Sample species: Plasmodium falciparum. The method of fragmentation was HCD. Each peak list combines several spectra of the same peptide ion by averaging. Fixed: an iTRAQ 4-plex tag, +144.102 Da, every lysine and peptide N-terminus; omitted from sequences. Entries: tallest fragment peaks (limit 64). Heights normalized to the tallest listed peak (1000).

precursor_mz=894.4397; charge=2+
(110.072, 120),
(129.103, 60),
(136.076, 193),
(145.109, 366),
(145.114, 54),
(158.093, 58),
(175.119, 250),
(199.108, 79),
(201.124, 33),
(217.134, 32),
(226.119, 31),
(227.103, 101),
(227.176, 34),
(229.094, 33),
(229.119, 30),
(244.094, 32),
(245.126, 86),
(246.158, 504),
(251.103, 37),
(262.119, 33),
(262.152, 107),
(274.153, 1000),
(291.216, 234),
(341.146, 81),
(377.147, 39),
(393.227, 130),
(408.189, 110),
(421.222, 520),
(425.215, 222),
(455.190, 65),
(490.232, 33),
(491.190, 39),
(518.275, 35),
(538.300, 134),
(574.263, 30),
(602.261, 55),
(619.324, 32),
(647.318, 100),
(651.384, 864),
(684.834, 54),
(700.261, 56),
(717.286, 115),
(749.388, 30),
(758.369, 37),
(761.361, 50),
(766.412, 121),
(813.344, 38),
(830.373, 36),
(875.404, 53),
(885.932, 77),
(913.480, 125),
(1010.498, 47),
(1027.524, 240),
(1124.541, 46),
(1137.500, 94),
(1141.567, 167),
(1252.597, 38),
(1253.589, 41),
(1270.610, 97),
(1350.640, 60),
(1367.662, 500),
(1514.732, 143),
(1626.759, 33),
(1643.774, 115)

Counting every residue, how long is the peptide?
The peptide is 13 residues long.

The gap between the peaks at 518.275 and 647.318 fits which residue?
Taking the difference yields 129.043, in agreement with glutamate (E), residue mass 129.043.

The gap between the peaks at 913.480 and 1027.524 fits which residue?
The spacing comes out at 114.044. That corresponds to asparagine (N), residue mass 114.043.

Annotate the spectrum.
b1 274.153 | y5 651.384 | b2 421.222 | a1 246.158 | y11 1367.662 | intact tag 145.109 | y1 175.119 | y8 1027.524 | y3 425.215 | imm(Y) 136.076 | y9 1141.567 | y12 1514.732 | y4 538.300 | a2 393.227 | y7 913.480 | y6 766.412 | int(PENNFD) 717.286 | y3-NH3 408.189 | y2 262.152 | int(PE) 227.103 | b4 647.318 | y10 1270.610 | b8 1137.500 | y2-NH3 245.126 | int(PEN) 341.146 | int(PE-CO) 199.108 | precursor-NH3²⁺ 885.932 | int(PENN) 455.190 | y11-NH3 1350.640 | y1-NH3 158.093 | int(PENNF) 602.261 | b6 875.404 | b5 761.361 | y8-NH3 1010.498 | y9-NH3 1124.541 | y10-NH3 1253.589 | int(NFD) 377.147 | int(NNFD) 491.190 | y10-H2O 1252.597 | int(YS) 251.103 | b3 518.275 | int(LI) 227.176 | int(NN) 229.094 | int(NF) 262.119 | int(NFDL) 490.232 | int(DL-CO) 201.124 | int(EN) 244.094 | a4 619.324 | int(DL) 229.119 | y6-NH3 749.388

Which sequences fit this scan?
EFPENNFDLIYSR 0.99